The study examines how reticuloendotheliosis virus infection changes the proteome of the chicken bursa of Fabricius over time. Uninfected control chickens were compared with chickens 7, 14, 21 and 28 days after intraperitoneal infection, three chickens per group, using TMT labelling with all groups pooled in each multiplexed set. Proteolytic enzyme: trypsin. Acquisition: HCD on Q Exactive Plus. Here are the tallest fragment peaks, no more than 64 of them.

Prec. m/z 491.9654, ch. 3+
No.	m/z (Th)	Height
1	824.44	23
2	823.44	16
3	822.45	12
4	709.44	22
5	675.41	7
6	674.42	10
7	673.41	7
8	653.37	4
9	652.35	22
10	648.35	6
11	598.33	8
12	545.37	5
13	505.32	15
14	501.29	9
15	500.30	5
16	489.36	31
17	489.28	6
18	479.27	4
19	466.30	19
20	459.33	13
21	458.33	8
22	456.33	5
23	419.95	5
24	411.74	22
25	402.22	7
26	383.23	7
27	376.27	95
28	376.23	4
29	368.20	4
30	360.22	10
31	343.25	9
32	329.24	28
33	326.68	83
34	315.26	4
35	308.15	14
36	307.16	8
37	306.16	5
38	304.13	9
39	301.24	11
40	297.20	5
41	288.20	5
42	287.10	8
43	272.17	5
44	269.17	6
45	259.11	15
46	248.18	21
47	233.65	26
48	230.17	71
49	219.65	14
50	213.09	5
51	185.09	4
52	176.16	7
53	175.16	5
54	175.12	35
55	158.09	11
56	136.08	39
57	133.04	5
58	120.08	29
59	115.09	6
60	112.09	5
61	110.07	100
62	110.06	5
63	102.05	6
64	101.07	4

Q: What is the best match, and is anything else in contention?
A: (+229.16)-VHAN(+0.98)LGYIK(+229.16) (high, 99%)

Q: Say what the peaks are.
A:
110.07  immonium H
136.08  immonium Y
230.17  cleaved tag
233.65  b2(2+)
269.17  b3(2+)
301.24  a1
326.68  b4(2+)
329.24  b1
376.27  y1
383.23  b5(2+)
411.74  b6(2+)
466.30  b2
489.36  y2
709.44  y4

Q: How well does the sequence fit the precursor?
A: Error in ppm: -0.9 (calculated m/z 491.9658).

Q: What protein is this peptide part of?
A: Protein-glutamine gamma-glutamyltransferase 4 (RCJMB04_12c19, Q5ZK99), residues 543 to 551.